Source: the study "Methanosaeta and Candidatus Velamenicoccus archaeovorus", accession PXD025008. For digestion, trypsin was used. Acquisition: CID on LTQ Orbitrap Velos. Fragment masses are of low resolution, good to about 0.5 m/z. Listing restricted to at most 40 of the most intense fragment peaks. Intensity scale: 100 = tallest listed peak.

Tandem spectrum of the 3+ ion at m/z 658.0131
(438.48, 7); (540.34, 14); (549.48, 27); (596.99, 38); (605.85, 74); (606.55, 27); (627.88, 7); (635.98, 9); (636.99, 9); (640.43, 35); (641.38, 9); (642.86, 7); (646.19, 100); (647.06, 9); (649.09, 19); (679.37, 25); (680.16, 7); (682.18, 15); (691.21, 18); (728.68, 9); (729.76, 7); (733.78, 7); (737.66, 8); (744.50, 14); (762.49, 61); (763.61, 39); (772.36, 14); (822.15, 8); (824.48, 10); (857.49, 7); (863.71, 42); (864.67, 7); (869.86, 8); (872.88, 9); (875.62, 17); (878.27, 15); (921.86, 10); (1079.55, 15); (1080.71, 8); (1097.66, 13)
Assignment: IDSLYGIIN[+0.9840]GTSNYLLSK
Confidence in the match: highly likely, 85%
Competing matches: something unlisted - less likely, 15%
Modifications: deamidation on N9
Formula: C89H142N20O30
Monoisotopic mass: 1971.0201 Da
Mass error: -1.3 ppm
Share of listed intensity explained: 54%
Bond coverage: 7 of 17
Order not shown by the fragments: I1-D2, S3-L4, G6-I7, N9-T11, N13-K18
Fragment annotation:
737.66	y6
824.48	y7
1097.66	y10
549.48	y10(2+)
605.85	y11(2+)
691.21	y13(2+)
772.36	y14(2+)
872.88	y16(2+)
762.49	b7
875.62	b8
540.34	y10-H2O(2+)
596.99	y11-H2O(2+)
682.18	y13-H2O(2+)
863.71	y16-H2O(2+)
744.50	b7-H2O
857.49	b8-H2O
763.61	b7 13C